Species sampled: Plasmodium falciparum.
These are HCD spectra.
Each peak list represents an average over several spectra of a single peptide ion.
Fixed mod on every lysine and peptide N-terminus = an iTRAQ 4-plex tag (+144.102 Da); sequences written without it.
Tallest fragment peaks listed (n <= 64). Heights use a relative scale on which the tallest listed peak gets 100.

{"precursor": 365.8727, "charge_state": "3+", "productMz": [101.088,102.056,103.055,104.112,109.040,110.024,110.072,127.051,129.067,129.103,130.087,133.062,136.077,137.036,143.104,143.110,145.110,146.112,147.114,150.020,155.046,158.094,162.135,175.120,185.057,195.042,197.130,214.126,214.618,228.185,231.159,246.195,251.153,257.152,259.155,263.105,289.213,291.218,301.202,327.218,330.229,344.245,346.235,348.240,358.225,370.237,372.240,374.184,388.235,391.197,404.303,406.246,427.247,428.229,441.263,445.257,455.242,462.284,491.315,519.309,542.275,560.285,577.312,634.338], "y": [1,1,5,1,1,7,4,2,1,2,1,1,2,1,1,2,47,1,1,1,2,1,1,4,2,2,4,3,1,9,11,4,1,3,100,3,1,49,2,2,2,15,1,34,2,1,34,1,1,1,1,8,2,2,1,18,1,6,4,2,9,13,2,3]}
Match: NLFDNGK
ID confidence: confident
Next best: none
Elemental formula: C43[13C]6H78N12[15N]2O14
Share of listed intensity explained: 75%
Backbone bonds with an ion: 6 of 6
Peak labels:
whole tag: 145.11
y(1)++: 146.11
a(1): 231.16
b(1): 259.16
FD internal: 263.11
y(1): 291.22
y(2)-H2O: 330.23
a(2): 344.25
y(2): 348.24
b(2): 372.24
y(3)-NH3: 445.26
y(3): 462.28
a(3): 491.32
b(3): 519.31
y(4)-NH3: 560.29
y(4): 577.31
b(4): 634.34